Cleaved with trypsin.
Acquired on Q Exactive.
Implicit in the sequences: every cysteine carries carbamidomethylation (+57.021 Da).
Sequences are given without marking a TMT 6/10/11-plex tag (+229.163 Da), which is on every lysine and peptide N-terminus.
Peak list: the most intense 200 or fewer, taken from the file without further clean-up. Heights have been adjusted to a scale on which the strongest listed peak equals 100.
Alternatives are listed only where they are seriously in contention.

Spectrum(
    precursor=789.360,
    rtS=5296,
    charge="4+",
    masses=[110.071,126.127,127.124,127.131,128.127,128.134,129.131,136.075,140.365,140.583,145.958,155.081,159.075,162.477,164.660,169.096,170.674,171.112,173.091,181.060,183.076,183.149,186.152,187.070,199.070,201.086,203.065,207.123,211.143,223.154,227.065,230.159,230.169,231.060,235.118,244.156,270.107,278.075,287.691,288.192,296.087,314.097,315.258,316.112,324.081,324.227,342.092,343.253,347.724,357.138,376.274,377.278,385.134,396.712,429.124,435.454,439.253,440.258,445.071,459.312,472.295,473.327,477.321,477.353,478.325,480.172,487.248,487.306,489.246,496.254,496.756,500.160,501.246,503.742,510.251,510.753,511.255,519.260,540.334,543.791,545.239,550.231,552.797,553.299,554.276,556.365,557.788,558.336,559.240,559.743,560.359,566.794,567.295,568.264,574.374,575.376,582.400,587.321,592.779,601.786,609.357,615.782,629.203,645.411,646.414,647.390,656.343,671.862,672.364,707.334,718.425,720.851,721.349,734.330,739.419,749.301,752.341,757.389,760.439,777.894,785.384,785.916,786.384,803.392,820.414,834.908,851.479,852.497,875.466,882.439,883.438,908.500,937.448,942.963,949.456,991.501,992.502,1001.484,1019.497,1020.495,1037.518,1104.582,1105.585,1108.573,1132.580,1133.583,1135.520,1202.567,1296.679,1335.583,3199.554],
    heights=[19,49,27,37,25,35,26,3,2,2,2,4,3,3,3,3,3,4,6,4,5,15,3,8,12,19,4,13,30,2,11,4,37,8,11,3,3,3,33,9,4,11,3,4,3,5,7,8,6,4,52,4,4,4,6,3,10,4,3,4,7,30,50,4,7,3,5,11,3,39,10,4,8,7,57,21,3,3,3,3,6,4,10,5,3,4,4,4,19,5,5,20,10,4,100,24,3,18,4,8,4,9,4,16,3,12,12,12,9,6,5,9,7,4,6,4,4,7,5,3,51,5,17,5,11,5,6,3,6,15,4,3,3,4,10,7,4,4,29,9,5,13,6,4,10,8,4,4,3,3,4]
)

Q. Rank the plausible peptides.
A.
1) IEDS(+79.97)EPHIPLIDDT(+79.97)DAEDDAPTK (confident)

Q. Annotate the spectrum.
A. 376.274 is y1, 477.321 is y2, 574.374 is y3, 287.691 is y3 2+, 645.411 is y4, 760.439 is y5, 875.466 is y6, 343.253 is b1, 472.295 is b2, 587.321 is b3, 559.240 is b7 2+, 615.782 is b8 2+, 720.851 is b10 2+, 834.908 is b12 2+, 459.312 is y2-H2O, 230.159 is y2-H2O 2+, 556.365 is y3-H2O, 656.343 is b4-H3PO4, 785.384 is b5-H3PO4, 882.439 is b6-H3PO4, 1019.497 is b7-H3PO4, 510.251 is b7-H3PO4 2+, 550.231 is b7-H2O 2+, 1132.580 is b8-H3PO4, 566.794 is b8-H3PO4 2+, 671.862 is b10-H3PO4 2+, 785.916 is b12-H3PO4 2+, 315.258 is a1, 159.075 is int. DA-CO, 169.096 is int. AP, 173.091 is int. AE-CO, 183.076 is int. AE-H2O, 183.149 is int. IP-CO, 187.070 is int. DA, 201.086 is int. AE, 203.065 is int. DD-CO, 207.123 is int. PH-CO, 211.143 is int. IP, 231.060 is int. DD, 235.118 is int. PH, 316.112 is int. DAE, 324.227 is int. IPL, 439.253 is int. PLID, 554.276 is int. PLIDD, 558.336 is int. PHIPL, 110.071 is Imm-H, 230.169 is tag ion, 126.127 is reporter, 127.124 is reporter, 127.131 is reporter, 128.127 is reporter, 128.134 is reporter, 129.131 is reporter, 288.192 is y3 2+ 13C, 377.278 is y1 13C, 440.258 is int. PLID 13C, 478.325 is y2 13C, 510.753 is b7-H3PO4 2+ 13C, 511.255 is b7-H3PO4 2+ 13C2, 559.743 is b7 2+ 13C, 567.295 is b8-H3PO4 2+ 13C, 575.376 is y3 13C, 646.414 is y4 13C, 672.364 is b10-H3PO4 2+ 13C, 721.349 is b10 2+ 13C, 786.384 is b5-H3PO4 13C, 883.438 is b6-H3PO4 13C, 1020.495 is b7-H3PO4 13C, 1133.583 is b8-H3PO4 13C